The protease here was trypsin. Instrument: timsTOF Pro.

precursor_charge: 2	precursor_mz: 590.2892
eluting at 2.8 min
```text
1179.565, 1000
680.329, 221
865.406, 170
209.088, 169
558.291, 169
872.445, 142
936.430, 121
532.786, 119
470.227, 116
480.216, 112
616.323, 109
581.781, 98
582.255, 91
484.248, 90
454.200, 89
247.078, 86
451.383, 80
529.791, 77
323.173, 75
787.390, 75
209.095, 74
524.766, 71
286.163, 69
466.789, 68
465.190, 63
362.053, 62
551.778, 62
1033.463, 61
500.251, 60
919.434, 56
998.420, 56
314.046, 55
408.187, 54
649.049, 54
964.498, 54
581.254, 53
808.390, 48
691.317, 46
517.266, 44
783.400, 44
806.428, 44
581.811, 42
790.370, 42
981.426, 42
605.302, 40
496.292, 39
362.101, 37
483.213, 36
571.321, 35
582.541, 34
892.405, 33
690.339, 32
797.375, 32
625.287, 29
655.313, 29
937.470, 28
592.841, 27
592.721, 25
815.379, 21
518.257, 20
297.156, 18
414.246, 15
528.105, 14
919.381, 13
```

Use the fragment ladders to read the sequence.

Precursor m/z 590.2892 at 2+ works out to 1178.564 Da neutral mass.

y ladder, read from the C-terminal end, beginning with water plus a proton (19.018):
y(n) 480.216: +461.198 = an unresolved gap
y(n) 581.254: +101.038 = T
y(n) 680.329: +99.075 = V
y(n) 808.390: +128.061 = Q
y(n) 865.406: +57.016 = G
y(n) 936.430: +71.024 = A
From the last y ion up to MH+: 243.14 = perhaps D + K, or R + S (order unknown)

b-ion series, N-terminus onward, starting at 1.007 (a proton):
b(n) 500.251: +499.244 = an unresolved gap
b(n) 815.379: +315.128 = perhaps E + W (order unknown)
b(n) 1033.463: +218.084 = perhaps A + M(+15.99), or M + S (order unknown)
Gap between the last b ion and the whole peptide (MH+, less water): 128.10 = K

Given the precursor mass, the b ion at 815.379 and the y ion at 480.216 break bonds that are 115.02 apart: D

Partial sequence: [243.14]AGQVTD[218.084]K.

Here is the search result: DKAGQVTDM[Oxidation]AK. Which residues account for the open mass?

DK accounts for the 243.14 gap (calc. 243.122).
M[Oxidation]A accounts for the 218.084 gap (calc. 218.073).
The whole peptide comes to 1178.560 Da, against 1178.564 measured.

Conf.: firm
Interpreted peaks:
297.16	b3-H2O
480.22	y4
483.21	b5-NH3
500.25	b5
517.27	y5-CH4SO
558.29	precursor-CH4SO(2+)
581.25	y5
581.78	precursor-NH3(2+)
680.33	y6
787.39	a8
790.37	y7-H2O
797.38	b8-H2O
808.39	y7
815.38	b8
865.41	y8
872.45	y9-CH4SO
919.43	y9-NH3
936.43	y9
1033.46	b10
1179.57	precursor